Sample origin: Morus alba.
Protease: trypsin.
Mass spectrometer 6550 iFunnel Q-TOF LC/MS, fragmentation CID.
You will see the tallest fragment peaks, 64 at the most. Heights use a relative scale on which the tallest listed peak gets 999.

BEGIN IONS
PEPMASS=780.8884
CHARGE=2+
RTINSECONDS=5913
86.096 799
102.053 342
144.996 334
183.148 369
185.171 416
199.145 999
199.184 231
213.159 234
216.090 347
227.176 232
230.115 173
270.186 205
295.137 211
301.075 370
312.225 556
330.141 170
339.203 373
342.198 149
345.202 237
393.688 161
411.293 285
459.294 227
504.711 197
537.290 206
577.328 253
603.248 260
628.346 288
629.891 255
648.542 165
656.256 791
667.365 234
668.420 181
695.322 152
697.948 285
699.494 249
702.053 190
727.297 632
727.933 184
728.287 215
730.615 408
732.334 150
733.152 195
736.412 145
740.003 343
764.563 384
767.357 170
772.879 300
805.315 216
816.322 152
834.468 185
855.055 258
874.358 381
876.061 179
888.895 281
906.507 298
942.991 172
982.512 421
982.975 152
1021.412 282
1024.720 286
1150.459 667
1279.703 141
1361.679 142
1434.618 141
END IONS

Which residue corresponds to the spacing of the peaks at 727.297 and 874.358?
The distance between the peaks is 147.061, which fits the residue mass of phenylalanine (F), 147.068.

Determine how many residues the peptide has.
13 residues.

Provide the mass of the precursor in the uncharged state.
The neutral mass is 1559.762 Da, from (m/z − 1.00728) × 2.

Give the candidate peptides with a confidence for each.
VVLVEFFAPWC[Carbamidomethyl]GH (99%)

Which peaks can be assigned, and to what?
L/I immonium	86.096
E immonium	102.053
b2	199.145
b3	312.225
int LVE	342.198
b4	411.293
y5	656.256
y6	727.297
b7	834.468
y7	874.358
y8	1021.412
y9	1150.459

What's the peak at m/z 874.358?
The peak at m/z 874.358 belongs to y7, i.e. the last 7 residues (FAPWCGH), charge 1+.